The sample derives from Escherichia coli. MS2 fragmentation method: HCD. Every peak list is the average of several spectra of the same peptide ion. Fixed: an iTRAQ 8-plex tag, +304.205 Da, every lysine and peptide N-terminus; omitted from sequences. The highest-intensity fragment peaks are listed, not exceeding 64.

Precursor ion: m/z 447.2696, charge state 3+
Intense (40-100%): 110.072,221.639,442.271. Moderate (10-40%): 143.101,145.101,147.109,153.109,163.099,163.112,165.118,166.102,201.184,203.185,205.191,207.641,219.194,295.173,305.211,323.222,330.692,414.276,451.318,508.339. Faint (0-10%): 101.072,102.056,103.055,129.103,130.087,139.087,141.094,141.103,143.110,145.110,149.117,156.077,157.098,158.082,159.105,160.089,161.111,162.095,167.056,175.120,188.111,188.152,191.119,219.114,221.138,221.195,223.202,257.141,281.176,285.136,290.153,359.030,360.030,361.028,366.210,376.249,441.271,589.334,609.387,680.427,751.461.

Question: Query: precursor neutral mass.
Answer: It comes to 1338.787 Da, via (m/z − 1.00728) × 3.

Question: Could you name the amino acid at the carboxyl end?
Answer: Lysine, K.

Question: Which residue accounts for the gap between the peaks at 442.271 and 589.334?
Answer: Between the peaks lies a gap of 147.063, matching phenylalanine (F), for which the residue mass is 147.068.

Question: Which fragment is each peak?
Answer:
* 451.318 = y1 +K
* 508.339 = y2 +G
* 609.387 = y3 +T
* 680.427 = y4 +A
* 751.461 = y5 +A
* 442.271 = b1 +H
* 221.639 = b1^2+
* 589.334 = b2 +F
* 295.173 = b2^2+
* 330.692 = b3^2+ +A
* 366.210 = b4^2+ +A
* 414.276 = a1
* 441.271 = precursor-18^3+
* 191.119 = internal FA-28
* 219.114 = internal FA
* 290.153 = internal FAA
* 110.072 = imm H
* 305.211 = cleaved tag

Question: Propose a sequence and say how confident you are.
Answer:
#1 HFAATGK: 99%